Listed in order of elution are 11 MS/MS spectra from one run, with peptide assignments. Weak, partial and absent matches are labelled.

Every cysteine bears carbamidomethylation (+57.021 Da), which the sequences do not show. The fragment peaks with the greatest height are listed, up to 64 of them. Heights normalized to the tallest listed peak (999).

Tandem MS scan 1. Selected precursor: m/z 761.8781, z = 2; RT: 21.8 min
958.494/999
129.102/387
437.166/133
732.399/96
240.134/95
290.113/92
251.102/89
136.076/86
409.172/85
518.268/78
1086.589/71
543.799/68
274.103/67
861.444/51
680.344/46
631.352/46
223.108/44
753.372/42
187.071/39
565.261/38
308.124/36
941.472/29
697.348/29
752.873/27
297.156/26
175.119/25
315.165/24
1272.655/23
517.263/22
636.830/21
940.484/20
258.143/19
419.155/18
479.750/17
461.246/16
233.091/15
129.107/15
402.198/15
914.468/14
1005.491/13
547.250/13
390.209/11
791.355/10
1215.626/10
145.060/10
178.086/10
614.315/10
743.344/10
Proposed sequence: YSGEKPETLGANTR
Confidence: firm, 99%
Theoretical neutral mass: 1521.7423 Da | Mass error: -0.5 ppm | Backbone bonds with an ion: 12 of 13 | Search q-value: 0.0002 | Stretches of unproven order: N12-T13
Peaks accounted for:
- 136.076: immonium Y
- 145.060: SG internal
- 175.119: y1
- 187.071: GE internal
- 223.108: a2
- 233.091: b2-H2O
- 240.134: EK-H2O internal
- 251.102: b2
- 258.143: EK internal
- 274.103: SGE internal
- 290.113: b3-H2O
- 297.156: GEK-H2O internal
- 308.124: b3
- 315.165: GEK internal
- 390.209: y3
- 402.198: SGEK internal
- 409.172: a4
- 419.155: b4-H2O
- 437.166: b4
- 461.246: y4
- 479.750: y9++
- 518.268: y5
- 543.799: y10++
- 547.250: b5-H2O
- 565.261: b5
- 631.352: y6
- 636.830: y12++
- 680.344: y13++
- 732.399: y7
- 752.873: precursor-H2O++
- 753.372: precursor-H2O++ iso1
- 791.355: b7
- 861.444: y8
- 940.484: y9-H2O
- 941.472: y9-NH3
- 958.494: y9
- 1005.491: b9
- 1086.589: y10
- 1215.626: y11
- 1272.655: y12

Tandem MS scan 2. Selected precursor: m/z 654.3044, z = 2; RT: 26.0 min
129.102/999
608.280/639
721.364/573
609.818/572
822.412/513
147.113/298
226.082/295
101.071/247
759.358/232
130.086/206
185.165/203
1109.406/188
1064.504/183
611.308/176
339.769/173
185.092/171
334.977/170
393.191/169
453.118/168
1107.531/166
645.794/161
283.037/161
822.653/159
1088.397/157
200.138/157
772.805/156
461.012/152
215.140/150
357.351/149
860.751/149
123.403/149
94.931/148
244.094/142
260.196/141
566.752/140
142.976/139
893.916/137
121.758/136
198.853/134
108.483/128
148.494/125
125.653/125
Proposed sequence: QDNQTLSQSMR
Confidence: firm, 99%
Theoretical neutral mass: 1306.5936 Da | Mass error: +0.5 ppm | Backbone bonds with an ion: 5 of 10 | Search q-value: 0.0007 | Stretches of unproven order: Q1-D2, N3-Q4, S7-Q8, S9-R11
Peaks accounted for:
- 101.071: a1
- 226.082: b2-H2O
- 244.094: b2
- 393.191: y3
- 608.280: y5
- 645.794: precursor-NH3++
- 721.364: y6
- 822.412: y7
- 1064.504: y9

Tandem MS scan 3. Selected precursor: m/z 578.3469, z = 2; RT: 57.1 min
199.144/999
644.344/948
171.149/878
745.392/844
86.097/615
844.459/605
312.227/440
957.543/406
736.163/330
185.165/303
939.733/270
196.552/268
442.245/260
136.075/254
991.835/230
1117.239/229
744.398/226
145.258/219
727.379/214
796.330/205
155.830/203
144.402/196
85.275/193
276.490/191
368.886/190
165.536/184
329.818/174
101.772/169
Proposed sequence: VVLVTGAGGGIGR
Confidence: good, 90%
Theoretical neutral mass: 1154.6772 Da | Mass error: +1.8 ppm | Backbone bonds with an ion: 4 of 12 | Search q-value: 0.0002 | Stretches of unproven order: G6-R13
Peaks accounted for:
- 86.097: immonium L/I
- 171.149: a2
- 199.144: b2
- 312.227: b3
- 644.344: y8
- 727.379: y9-H2O
- 745.392: y9
- 844.459: y10
- 957.543: y11

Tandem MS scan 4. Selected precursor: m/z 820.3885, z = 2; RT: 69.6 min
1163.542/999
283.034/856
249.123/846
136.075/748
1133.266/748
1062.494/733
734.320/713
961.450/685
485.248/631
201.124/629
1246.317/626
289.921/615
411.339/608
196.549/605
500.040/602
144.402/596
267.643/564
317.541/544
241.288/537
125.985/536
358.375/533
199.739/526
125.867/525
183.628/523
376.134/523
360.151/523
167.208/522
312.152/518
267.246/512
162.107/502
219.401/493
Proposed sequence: ISEFTTNLAEEEEK
Confidence: good, 90%
Theoretical neutral mass: 1638.7625 Da | Mass error: -0.0 ppm | Backbone bonds with an ion: 5 of 13 | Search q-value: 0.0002 | Stretches of unproven order: I1-S2, E3-F4, N7-L8, A9-K14
Peaks accounted for:
- 201.124: b2
- 312.152: b3-H2O
- 734.320: y6
- 961.450: y8
- 1062.494: y9
- 1163.542: y10

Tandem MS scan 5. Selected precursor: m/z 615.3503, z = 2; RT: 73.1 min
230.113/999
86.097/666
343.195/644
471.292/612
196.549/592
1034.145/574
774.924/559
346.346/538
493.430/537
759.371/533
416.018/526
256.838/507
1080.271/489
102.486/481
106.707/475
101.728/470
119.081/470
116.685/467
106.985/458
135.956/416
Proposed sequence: TQLMALTPQVK
Confidence: good, 90%
Theoretical neutral mass: 1228.6849 Da | Mass error: +0.9 ppm | Backbone bonds with an ion: 3 of 10 | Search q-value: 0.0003 | Stretches of unproven order: T1-Q2, M4-T7, P8-K11
Peaks accounted for:
- 86.097: immonium L/I
- 230.113: b2
- 343.195: b3
- 471.292: y4

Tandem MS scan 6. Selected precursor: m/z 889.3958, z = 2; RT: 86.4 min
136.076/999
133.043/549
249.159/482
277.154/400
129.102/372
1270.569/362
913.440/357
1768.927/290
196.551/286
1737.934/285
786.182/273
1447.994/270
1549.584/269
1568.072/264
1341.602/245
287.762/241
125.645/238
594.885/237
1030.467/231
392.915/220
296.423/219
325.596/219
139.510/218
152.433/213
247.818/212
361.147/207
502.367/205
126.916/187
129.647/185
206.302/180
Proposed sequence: YLCAGNADFYNNLDK
Confidence: good, 90%
Theoretical neutral mass: 1776.7777 Da | Mass error: -0.4 ppm | Backbone bonds with an ion: 4 of 14 | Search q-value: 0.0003 | Stretches of unproven order: Y1-L2, G5-D8, F9-K15
Peaks accounted for:
- 129.102: y1-H2O
- 133.043: immonium C(cam)
- 136.076: immonium Y
- 249.159: a2
- 277.154: b2
- 913.440: y7
- 1270.569: y11
- 1341.602: y12

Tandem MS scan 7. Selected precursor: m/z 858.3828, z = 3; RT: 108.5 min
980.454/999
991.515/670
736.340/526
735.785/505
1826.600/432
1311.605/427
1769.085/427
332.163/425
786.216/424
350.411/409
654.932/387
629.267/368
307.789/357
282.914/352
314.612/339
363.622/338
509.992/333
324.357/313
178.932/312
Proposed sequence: HTQDFTQTSTDPFSPFGSSSGWR
Confidence: tentative, 60%
Lower-ranked matches: something else [tentative, 40%]
Peaks accounted for:
- 332.163: PFS internal
- 629.267: b5
- 736.340: y7
- 980.454: y9
- 1311.605: y12

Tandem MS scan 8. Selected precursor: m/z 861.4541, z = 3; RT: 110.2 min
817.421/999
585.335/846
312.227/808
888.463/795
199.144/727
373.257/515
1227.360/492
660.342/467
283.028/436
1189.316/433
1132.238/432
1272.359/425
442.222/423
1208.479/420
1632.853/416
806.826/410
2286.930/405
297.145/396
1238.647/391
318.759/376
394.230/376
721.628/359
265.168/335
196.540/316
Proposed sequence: VVILPDRQEVTSEDLATMPDVVR
Confidence: good, 90%
Theoretical neutral mass: 2581.3422 Da | Mass error: -0.7 ppm | Backbone bonds with an ion: 6 of 22 | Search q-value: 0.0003 | Stretches of unproven order: L4-L15, T17-M18, P19-D20, V21-R23
Peaks accounted for:
- 199.144: b2
- 312.227: b3
- 373.257: y3
- 585.335: y5
- 817.421: y7
- 888.463: y8

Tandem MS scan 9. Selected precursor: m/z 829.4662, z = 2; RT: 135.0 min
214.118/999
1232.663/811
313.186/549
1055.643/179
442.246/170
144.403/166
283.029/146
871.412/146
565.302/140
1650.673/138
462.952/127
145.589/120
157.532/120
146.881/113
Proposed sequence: VNVIPSLAEAYVNLR
Confidence: tentative, 60%
Lower-ranked matches: something else [tentative, 40%]
Peaks accounted for:
- 214.118: b2
- 313.186: b3
- 1232.663: y11

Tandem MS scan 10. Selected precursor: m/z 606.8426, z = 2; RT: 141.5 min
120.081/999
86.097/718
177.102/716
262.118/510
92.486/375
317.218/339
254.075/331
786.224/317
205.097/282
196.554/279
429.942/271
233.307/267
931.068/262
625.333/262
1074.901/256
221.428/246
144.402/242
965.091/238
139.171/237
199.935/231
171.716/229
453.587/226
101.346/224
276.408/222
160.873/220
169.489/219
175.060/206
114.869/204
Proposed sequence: GFGLVQFFVAK
Confidence: good, 90%
Theoretical neutral mass: 1211.6703 Da | Mass error: +0.3 ppm | Backbone bonds with an ion: 3 of 10 | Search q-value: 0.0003 | Stretches of unproven order: G1-F2, L4-F8, V9-K11
Peaks accounted for:
- 86.097: immonium L/I
- 120.081: immonium F
- 177.102: a2
- 205.097: b2
- 262.118: b3
- 317.218: y3

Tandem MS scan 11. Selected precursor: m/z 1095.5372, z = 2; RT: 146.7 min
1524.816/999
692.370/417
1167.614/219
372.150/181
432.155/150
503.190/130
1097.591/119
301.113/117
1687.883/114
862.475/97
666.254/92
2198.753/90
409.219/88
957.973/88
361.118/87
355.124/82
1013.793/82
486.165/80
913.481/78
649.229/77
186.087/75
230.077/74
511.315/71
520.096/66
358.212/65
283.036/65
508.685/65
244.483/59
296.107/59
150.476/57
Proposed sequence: MDNAAYPFLAFSGIPSVSFR
Confidence: good, 90%
Theoretical neutral mass: 2189.0616 Da | Mass error: -0.8 ppm | Backbone bonds with an ion: 8 of 19 | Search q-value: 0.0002 | Stretches of unproven order: M1-N3, P7-L9, A10-S12, G13-I14, P15-V17, S18-R20
Peaks accounted for:
- 186.087: NA internal
- 230.077: DN internal
- 301.113: DNA internal
- 358.212: PFL internal
- 361.118: b3
- 372.150: DNAA internal
- 409.219: y3
- 432.155: b4
- 486.165: b5-NH3
- 503.190: b5
- 649.229: b6-NH3
- 666.254: b6
- 692.370: y6
- 862.475: y8
- 1167.614: y11
- 1524.816: y14
- 1687.883: y15

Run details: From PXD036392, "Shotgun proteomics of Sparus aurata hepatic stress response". The specimen is from Sparus aurata. Enzyme used for proteolysis: trypsin. Tandem mass spectra were obtained on Q Exactive.